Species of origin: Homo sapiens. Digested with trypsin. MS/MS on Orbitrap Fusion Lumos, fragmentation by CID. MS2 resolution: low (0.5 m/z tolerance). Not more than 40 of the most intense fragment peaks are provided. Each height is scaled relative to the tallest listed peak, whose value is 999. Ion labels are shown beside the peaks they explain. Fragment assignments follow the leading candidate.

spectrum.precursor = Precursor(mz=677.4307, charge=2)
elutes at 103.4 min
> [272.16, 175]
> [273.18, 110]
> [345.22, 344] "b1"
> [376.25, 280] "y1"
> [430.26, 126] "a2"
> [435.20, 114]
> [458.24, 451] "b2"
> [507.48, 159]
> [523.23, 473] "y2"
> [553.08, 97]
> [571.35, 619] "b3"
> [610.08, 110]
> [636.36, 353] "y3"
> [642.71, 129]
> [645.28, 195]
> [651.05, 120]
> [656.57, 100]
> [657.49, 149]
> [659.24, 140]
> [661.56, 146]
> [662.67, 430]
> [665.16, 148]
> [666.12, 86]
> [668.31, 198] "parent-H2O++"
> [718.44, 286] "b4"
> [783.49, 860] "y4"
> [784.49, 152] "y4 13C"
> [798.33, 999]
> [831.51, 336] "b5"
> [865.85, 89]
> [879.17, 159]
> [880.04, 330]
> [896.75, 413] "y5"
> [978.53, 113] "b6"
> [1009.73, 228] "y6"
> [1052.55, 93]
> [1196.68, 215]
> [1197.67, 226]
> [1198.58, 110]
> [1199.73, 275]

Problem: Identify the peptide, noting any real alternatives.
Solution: [TMT6plex]-DLIFLFK[TMT6plex]
Confidence: 99%

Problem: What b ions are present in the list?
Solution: b1, b2, b3, b4, b5 and b6.

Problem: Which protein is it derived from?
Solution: Neutrophil collagenase (MMP8, P22894), residues 339 to 345.

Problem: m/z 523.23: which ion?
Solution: The peak at m/z 523.23 is the ion y2, which here means the last 2 residues (FK), charge 1+.